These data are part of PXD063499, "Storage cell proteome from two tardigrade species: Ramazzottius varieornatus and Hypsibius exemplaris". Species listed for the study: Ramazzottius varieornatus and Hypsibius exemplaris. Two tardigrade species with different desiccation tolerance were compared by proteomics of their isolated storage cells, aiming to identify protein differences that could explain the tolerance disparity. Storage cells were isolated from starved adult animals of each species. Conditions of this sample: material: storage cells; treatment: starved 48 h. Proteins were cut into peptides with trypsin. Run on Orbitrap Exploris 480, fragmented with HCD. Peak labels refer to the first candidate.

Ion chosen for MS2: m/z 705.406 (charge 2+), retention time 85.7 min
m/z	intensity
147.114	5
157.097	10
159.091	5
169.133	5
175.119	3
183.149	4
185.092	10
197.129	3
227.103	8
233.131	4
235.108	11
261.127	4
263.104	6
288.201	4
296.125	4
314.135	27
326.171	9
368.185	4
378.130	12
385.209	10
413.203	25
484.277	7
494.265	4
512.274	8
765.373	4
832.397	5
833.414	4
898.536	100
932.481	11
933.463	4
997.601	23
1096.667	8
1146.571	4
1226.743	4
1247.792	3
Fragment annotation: y1 = 175.12, y2 = 288.20, y8 = 898.54, y9 = 997.60, y10 = 1096.67, b2 = 185.09, b3 = 314.14, b4 = 413.20, b5 = 512.27, b3-18 = 296.13, b5-18 = 494.27, a2 = 157.10, a4 = 385.21, a5 = 484.28, int VP-28 = 169.13, int VP = 197.13, int PE = 227.10, int PEV = 326.17
Top candidate: SPEVVPVTIAEIR
Confidence: 0.99
Other possibilities: none in contention
PTMs: none
Molecular formula: C63H108N16O20
Calculated monoisotopic mass: 1408.7926 Da
Backbone bonds with an ion: 6 of 12
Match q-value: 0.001
Species: Ramazzottius varieornatus
Neutral mass: 1408.797 Da
Order taken from the database: S1-P2, P6-E11